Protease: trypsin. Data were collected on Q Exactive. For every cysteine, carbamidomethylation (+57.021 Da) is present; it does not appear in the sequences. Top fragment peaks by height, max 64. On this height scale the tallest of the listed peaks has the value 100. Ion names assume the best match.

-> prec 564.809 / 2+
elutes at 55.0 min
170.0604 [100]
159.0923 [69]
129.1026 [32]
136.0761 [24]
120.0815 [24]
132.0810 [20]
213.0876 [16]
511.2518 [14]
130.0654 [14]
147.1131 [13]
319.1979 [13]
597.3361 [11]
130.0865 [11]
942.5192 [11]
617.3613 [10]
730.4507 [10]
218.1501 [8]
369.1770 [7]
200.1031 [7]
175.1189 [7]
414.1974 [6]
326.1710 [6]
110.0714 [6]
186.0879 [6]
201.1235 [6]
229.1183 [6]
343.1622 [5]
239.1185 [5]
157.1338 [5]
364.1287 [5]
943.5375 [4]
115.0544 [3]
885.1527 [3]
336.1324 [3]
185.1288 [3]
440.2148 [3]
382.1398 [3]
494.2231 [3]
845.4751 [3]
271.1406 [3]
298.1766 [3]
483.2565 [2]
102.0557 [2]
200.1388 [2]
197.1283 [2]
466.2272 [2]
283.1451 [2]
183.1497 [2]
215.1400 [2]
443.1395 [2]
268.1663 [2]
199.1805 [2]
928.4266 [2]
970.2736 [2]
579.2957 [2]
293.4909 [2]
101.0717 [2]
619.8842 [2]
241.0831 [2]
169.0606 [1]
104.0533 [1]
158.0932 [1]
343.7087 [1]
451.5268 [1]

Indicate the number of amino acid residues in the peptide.
10 amino acid residues.

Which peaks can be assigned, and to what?
y1	147.11
y2	218.15
y3	319.20
y6	617.36
y7	730.45
y8	845.48
y9	942.52
y1-H2O	129.10
y1-NH3	130.09
y2-H2O	200.14
y2-NH3	201.12
int. PDI	326.17
int. DIN	343.16
int. DINA	414.20
int. PDIN	440.21
int. PDINA	511.25
immonium W	159.09

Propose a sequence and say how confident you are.
WPDINAITAK, probability 99%

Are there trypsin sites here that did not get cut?
Zero missed sites.

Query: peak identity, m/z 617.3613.
It is y6 at m/z 617.3613: the last 6 residues (NAITAK), charge 1+.